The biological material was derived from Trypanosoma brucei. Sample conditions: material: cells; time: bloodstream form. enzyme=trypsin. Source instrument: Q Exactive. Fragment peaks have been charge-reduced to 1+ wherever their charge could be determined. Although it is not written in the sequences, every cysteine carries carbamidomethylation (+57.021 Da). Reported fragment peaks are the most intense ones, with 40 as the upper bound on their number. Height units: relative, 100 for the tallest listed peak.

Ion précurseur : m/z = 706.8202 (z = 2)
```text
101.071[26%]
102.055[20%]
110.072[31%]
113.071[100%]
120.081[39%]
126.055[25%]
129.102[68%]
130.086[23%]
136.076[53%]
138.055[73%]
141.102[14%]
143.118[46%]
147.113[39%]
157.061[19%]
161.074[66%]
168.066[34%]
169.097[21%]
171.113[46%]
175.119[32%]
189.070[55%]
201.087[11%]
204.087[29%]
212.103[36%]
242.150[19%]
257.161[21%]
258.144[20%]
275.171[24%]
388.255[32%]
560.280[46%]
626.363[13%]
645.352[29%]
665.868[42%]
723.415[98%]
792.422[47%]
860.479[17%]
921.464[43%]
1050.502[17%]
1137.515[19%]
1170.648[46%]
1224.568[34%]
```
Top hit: GMSSEEFEQLQK
P(correct): 99%
Formula: C59H93N15O23S; Calculated monoisotopic mass: 1411.6289 Da; Precursor error: -2.2 ppm; Protein: Uncharacterized protein (Tb10.389.1320, Q389A2); Species: Trypanosoma brucei
Assigned peaks:
y(1) 147.113
y(2) 275.171
y(3) 388.255
y(5) 645.352
y(6) 792.422
y(7) 921.464
y(8) 1050.502
y(10) 1224.568
b(2) 189.070
y(1)-H2O 129.102
y(1)-NH3 130.086
y(2)-H2O 257.161
y(2)-NH3 258.144
a(2) 161.074
imm(Q) 101.071
imm(E) 102.055
imm(F) 120.081